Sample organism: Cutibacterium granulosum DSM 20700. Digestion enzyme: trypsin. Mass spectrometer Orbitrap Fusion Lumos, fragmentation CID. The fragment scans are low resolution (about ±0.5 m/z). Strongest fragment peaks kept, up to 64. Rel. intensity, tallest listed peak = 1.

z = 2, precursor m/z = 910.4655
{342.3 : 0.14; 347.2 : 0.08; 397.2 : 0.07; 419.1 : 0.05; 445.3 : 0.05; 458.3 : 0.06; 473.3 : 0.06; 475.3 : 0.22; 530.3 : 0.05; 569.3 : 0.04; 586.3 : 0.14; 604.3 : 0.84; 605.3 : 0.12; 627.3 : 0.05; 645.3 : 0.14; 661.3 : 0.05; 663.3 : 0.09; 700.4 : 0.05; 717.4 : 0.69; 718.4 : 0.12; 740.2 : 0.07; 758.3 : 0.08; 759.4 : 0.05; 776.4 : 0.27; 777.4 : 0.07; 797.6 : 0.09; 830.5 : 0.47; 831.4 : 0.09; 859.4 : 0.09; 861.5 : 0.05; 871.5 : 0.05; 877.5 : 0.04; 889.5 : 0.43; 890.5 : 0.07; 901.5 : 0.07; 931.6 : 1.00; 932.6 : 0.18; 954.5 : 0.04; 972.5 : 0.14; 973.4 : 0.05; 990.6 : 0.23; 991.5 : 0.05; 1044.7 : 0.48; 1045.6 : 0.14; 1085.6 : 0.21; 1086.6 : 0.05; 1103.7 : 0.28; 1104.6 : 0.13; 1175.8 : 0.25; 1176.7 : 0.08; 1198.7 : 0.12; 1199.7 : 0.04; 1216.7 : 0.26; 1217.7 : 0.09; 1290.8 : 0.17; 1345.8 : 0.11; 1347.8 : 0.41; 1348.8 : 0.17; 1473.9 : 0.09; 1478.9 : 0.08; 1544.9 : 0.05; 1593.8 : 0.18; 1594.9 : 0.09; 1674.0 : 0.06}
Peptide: ILDMGDMLTLIEQAEK - 99%
PTMs: none
Formula: C78H134N18O27S2
Theoretical neutral mass: 1818.9107 Da
Error: +3.1 ppm
Share of listed intensity explained: 95%
Cleavages seen: 14 of 15
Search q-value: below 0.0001
Protein: Signal recognition particle protein (ffh, U1F8Y4)
Protein's organism: Cutibacterium granulosum
Observed mass: 1818.916 Da
Order not shown by the fragments: none
Peak assignments: 342.3 [b3] | 347.2 [y3] | 445.3 [a4] | 458.3 [y4-NH3] | 473.3 [b4] | 475.3 [y4] | 530.3 [b5] | 586.3 [y5-H2O] | 604.3 [y5] | 605.3 [y5 isotope] | 627.3 [b6-H2O] | 645.3 [b6] | 700.4 [y6-NH3] | 717.4 [y6] | 718.4 [y6 isotope] | 740.2 [y13^2+] | 758.3 [b7-H2O] | 759.4 [b7-H2O isotope] | 776.4 [b7] | 777.4 [b7 isotope] | 797.6 [y14^2+] | 830.5 [y7] | 831.4 [y7 isotope] | 861.5 [a8] | 871.5 [b8-H2O] | 889.5 [b8] | 890.5 [b8 isotope] | 901.5 [precursor-H2O^2+] | 931.6 [y8] | 932.6 [y8 isotope] | 972.5 [b9-H2O] | 973.4 [b9-H2O isotope] | 990.6 [b9] | 991.5 [b9 isotope] | 1044.7 [y9] | 1045.6 [y9 isotope] | 1085.6 [b10-H2O] | 1103.7 [b10] | 1104.6 [b10 isotope] | 1175.8 [y10] | 1176.7 [y10 isotope] | 1198.7 [b11-H2O] | 1216.7 [b11] | 1217.7 [b11 isotope] | 1290.8 [y11] | 1345.8 [b12] | 1347.8 [y12] | 1348.8 [y12 isotope] | 1473.9 [b13] | 1478.9 [y13] | 1544.9 [b14] | 1593.8 [y14] | 1594.9 [y14 isotope] | 1674.0 [b15]